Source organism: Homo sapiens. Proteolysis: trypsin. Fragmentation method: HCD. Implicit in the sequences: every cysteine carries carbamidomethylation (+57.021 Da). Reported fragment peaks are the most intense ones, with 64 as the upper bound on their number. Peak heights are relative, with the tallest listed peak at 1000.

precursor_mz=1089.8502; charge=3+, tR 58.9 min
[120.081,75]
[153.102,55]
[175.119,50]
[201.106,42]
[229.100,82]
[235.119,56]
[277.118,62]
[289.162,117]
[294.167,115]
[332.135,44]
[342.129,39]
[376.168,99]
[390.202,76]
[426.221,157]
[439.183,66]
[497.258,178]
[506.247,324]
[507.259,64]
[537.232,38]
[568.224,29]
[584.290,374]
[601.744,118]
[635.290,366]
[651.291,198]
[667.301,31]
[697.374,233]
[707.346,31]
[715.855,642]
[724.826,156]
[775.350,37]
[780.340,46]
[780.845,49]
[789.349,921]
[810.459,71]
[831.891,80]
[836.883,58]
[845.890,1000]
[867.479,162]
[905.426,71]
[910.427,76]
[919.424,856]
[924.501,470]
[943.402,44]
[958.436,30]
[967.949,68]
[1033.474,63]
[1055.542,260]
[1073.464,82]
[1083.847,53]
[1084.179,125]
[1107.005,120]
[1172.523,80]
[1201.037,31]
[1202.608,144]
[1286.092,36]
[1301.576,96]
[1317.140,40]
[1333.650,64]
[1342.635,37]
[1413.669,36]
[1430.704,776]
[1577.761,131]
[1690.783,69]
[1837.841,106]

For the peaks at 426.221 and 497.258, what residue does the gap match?
Measured gap 71.037 versus residue mass 71.037: a match to alanine (A).

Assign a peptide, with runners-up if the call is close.
RHPDEPPEDEVFELFPMFMGGLLSAHNR - 99%

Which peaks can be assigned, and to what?
y1 +R at 175.119 | y2 +N at 289.162 | y3 +H at 426.221 | y4 +A at 497.258 | y5 +S at 584.290 | y6 +L at 697.374 | y7 +L at 810.459 | y8 +G at 867.479 | y9 +G at 924.501 | y10 +M at 1055.542 | y11 +F at 1202.608 | y12 +M at 1333.650 | y13 +P at 1430.704 | y13^2 at 715.855 | y14 +F at 1577.761 | y23^2 at 1317.140 | b2 +RH at 294.167 | b4 +PD at 506.247 | b5 +E at 635.290 | b8 +PPE at 958.436 | b9 +D at 1073.464 | b9^2 at 537.232 | b11 +EV at 1301.576 | b11^2 at 651.291 | b12^2 +F at 724.826 | b13^2 +E at 789.349 | b14 +L at 1690.783 | b14^2 at 845.890 | b15 +F at 1837.841 | b15^2 at 919.424 | b16^2 +P at 967.949 | b17^2 +M at 1033.474 | b18^2 +F at 1107.005 | b19^2 +M at 1172.523 | b20^2 +G at 1201.037 | b22^2 +GL at 1286.092 | b23^2 +L at 1342.635 | y13-NH3 at 1413.669 | y13-NH3^2 at 707.346 | b13-H2O^2 at 780.340 | b14-H2O^2 at 836.883 | precursor-H2O^3 at 1083.847 | precursor-NH3^3 at 1084.179 | internal-PM-CO at 201.106 | internal-PM at 229.100 | internal-HP at 235.119 | internal-FE at 277.118 | internal-PDE at 342.129 | internal-FPM at 376.168 | internal-FEL at 390.202 | internal-PDEP at 439.183 | internal-PPEDE at 568.224 | imm(F) at 120.081 | b13-H2O^2+i at 780.845

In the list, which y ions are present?
y1, y2, y3, y4, y5, y6, y7, y8, y9, y10, y11, y12, y13, y14 and y23.

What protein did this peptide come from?
NLR family member X1 (NLRX1, Q86UT6), residues 609 to 636.

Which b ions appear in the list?
b2, b4, b5, b8, b9, b11, b12, b13, b14, b15, b16, b17, b18, b19, b20, b22 and b23.

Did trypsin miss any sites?
1 in total, after R1.